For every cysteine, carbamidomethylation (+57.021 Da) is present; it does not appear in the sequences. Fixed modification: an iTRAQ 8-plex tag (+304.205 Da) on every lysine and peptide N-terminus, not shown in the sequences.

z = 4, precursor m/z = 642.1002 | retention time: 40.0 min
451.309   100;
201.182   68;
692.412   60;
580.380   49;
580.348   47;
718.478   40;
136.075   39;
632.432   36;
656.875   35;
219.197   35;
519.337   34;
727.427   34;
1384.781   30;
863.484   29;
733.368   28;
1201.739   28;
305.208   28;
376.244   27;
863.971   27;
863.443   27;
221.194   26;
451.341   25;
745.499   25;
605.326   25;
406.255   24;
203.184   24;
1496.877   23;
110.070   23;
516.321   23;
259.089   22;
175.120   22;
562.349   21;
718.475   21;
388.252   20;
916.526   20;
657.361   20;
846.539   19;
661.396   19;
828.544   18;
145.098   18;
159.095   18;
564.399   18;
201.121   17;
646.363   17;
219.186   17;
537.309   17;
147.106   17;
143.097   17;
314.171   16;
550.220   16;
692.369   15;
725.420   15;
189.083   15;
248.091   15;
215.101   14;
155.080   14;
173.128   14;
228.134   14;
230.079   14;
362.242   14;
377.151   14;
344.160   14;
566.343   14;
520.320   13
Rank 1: TLIITHSNQALNDLFEK - 99%
Modifications: only the fixed ones
Precursor error: -27.5 ppm
Backbone bonds with an ion: 12 of 16
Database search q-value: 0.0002
Residues whose order the peaks leave open: H6-Q9, N12-D13
Identified fragments: immonium H (110.070), intact tag (305.208), b1 (406.255), y1 (451.309), b2 (519.337), y2-H2O (562.349), y2 (580.348), b3 (632.432), b9²⁺ (656.875), b10²⁺ (692.412), y3 (727.427), b4 (745.499), b5-H2O (828.544), b5 (846.539), b13²⁺ (863.484), b13²⁺ isotope (863.971), b11 (1496.877)

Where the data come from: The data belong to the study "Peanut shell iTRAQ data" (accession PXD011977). Species: Arachis hypogaea. Recorded for this sample: run type: fraction series; material: shell; extract: high-pH reversed-phase peptide fraction; itraq channels: mixed treatment conditions. Digest: trypsin. Spectrometer: TripleTOF 5600.